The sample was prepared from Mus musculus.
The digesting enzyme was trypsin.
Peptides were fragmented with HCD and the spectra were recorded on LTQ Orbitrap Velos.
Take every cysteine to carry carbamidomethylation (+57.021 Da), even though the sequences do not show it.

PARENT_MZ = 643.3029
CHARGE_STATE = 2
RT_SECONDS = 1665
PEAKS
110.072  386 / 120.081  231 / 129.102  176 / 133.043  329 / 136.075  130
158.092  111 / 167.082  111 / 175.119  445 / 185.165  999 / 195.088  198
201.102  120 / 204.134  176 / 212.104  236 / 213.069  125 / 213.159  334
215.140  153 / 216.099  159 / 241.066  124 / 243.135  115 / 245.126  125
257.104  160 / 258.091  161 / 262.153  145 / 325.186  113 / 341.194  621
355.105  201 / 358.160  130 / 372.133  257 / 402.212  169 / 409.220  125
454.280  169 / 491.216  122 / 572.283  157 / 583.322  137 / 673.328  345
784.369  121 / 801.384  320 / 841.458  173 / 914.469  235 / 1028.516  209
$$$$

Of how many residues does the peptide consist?
Peptide length = 10 residues.

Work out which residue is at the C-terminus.
It is arginine (R).

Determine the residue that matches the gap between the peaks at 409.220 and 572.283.
For a gap of 163.063, the match is tyrosine (Y), with residue mass 163.063.

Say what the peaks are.
175.119 is y1 +R | 262.153 is y2 +S | 409.220 is y3 +F | 572.283 is y4 +Y | 673.328 is y5 +T | 801.384 is y6 +Q | 914.469 is y7 +L | 1028.516 is y8 +N | 258.091 is b2 +CP | 372.133 is b3 +N | 158.092 is y1-NH3 | 245.126 is y2-NH3 | 784.369 is y6-NH3 | 355.105 is b3-NH3 | 133.043 is a1 | 212.104 is int(PN) | 325.186 is int(PNL) | 120.081 is immonium F | 136.075 is immonium Y

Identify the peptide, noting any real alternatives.
CPNLQTYFSR
ID confidence: 99%

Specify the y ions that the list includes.
y1, y2, y3, y4, y5, y6, y7 and y8.

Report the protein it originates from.
Gamma-crystallin A (Cryga, P04345), residues 23 to 32 (shared; other genes: 2).